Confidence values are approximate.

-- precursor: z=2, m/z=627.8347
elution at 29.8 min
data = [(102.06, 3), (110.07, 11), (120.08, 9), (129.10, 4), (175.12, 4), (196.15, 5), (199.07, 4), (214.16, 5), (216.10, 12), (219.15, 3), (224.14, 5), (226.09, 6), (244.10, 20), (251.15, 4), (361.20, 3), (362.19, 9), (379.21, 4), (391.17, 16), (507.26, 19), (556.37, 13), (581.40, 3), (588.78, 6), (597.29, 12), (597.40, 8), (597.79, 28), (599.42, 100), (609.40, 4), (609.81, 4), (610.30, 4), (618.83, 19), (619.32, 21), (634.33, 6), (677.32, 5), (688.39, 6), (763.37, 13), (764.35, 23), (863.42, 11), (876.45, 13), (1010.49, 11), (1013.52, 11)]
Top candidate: QIHLETEQTR (0.99)
Mods: none
Theoretical neutral mass: 1253.6364 Da
Precursor error: +14.7 ppm
Intensity explained: 31%
Bonds covered: 5 of 9
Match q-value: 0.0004
From protein: Transcription termination factor Rho (rho, A0A2R7ZVK2)
Protein positions: 147-156
Protein's organism: Carnobacterium divergens
Peak annotations: imm E = 102.06; imm H = 110.07; y1+ = 175.12; a2+ = 214.16; b2-H2O+ = 224.14; b3-H2O+ = 361.20; b3-NH3+ = 362.19; b3+ = 379.21; y8++ = 507.26; p-H2O++ = 618.83; p-NH3++ = 619.32; y5+ = 634.33; y6+ = 763.37; y7+ = 876.45; y8+ = 1013.52

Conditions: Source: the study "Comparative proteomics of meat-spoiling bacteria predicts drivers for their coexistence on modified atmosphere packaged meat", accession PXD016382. Proteolytic enzyme: trypsin. The measurements used Q Exactive HF-X as the mass spectrometer and HCD for fragmentation.